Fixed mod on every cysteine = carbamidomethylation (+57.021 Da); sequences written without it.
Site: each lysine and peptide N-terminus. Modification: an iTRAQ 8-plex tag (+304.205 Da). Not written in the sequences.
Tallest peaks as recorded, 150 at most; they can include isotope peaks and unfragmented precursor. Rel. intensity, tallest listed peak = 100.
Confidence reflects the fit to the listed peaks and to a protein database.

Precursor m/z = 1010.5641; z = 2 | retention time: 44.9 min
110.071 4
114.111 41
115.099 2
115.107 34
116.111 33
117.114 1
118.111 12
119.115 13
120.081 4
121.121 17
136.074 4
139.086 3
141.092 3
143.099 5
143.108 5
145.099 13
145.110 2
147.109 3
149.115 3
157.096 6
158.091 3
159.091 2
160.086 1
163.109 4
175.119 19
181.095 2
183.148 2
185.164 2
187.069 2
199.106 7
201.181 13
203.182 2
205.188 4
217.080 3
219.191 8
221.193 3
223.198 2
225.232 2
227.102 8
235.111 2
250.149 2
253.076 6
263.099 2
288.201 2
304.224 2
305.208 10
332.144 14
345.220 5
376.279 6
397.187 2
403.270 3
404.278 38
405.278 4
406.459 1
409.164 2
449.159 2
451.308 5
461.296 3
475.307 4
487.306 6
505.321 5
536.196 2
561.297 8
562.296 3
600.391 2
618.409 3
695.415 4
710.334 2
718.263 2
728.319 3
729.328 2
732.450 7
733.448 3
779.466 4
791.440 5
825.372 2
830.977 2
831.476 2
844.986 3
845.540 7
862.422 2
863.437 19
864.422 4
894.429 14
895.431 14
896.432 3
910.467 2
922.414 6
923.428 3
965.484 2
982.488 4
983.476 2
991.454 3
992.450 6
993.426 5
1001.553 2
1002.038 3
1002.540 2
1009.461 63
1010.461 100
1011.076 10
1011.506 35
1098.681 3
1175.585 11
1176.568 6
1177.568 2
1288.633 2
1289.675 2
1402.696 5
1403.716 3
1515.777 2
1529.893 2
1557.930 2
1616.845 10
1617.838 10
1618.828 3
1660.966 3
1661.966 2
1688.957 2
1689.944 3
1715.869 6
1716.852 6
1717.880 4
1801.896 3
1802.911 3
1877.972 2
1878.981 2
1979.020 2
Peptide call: VTLNLPRPPPPAMPES
Estimated confidence: 99%
Runners-up: nothing close
PTMs: only the fixed ones; Precursor mass error: +0.3 ppm; Cleavages seen: 11 of 15; Residues whose order the peaks leave open: P6-R7, P11-A12, P14-S16
Ion assignments:
  114.111 reporter ion
  115.107 reporter ion
  116.111 reporter ion
  117.114 reporter ion
  118.111 reporter ion
  119.115 reporter ion
  121.121 reporter ion
  217.080 y2-H2O
  305.208 intact tag
  332.144 y3
  376.279 a1
  397.187 PPAM internal
  404.278 b1
  405.278 b1 13C
  487.306 b2-H2O
  505.321 b2
  600.391 b3-H2O
  618.409 b3
  695.415 b10++
  728.319 y7
  729.328 y7 13C
  732.450 b4
  733.448 b4 13C
  779.466 b12++
  825.372 y8
  844.986 b13++
  845.540 b5
  922.414 y9
  1001.553 parent-H2O++
  1002.038 parent-NH3++
  1002.540 parent-NH3++ 13C
  1098.681 b7
  1175.585 y11
  1402.696 y13
  1515.777 y14
  1557.930 b12
  1616.845 y15
  1617.838 y15 13C
  1618.828 y15 13C2
  1660.966 a13
  1661.966 a13 13C
  1688.957 b13

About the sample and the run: Organism(s): Penaeus vannamei. Sample conditions: material: hepatopancreas; treatment: white spot syndrome virus infection; time: 12 h post infection. Proteins were subjected to digestion with trypsin. Measurements were performed with Q Exactive HF as the instrument.